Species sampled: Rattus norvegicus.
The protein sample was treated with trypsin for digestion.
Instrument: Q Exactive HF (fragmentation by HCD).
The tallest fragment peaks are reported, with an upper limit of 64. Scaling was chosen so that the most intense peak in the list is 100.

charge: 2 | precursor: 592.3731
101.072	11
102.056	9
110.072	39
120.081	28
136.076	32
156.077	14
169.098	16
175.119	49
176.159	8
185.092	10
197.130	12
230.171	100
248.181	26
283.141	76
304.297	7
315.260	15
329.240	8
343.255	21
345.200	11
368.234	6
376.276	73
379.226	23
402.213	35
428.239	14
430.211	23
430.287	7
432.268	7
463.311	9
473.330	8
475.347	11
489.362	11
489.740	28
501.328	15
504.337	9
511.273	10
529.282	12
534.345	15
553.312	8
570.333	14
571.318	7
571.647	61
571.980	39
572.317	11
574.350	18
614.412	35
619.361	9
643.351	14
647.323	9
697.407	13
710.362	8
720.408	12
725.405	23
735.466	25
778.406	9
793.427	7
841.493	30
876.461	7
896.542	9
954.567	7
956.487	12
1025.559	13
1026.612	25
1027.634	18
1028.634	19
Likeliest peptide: [+229.1629]-ISAIPANIR [confident]
Modifications: a TMT 6/10/11-plex tag on the N-terminus
Chemical formula: C50[13C]4H95N14[15N]O14
Theoretical neutral mass: 1182.7287 Da
Mass error: +2.4 ppm
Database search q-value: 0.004
Protein's organism: Rattus norvegicus
Measured neutral mass: 1182.732 Da
Residues the ladder does not order: P5-N7
Marked peaks:
ion	m/z
y1	175.119
y5	570.333
y8	841.493
b1	343.255
b2	430.287
b3	501.328
b4	614.412
b7	896.542
y5-NH3	553.312
a1	315.260
a3	473.330
tag ion	230.171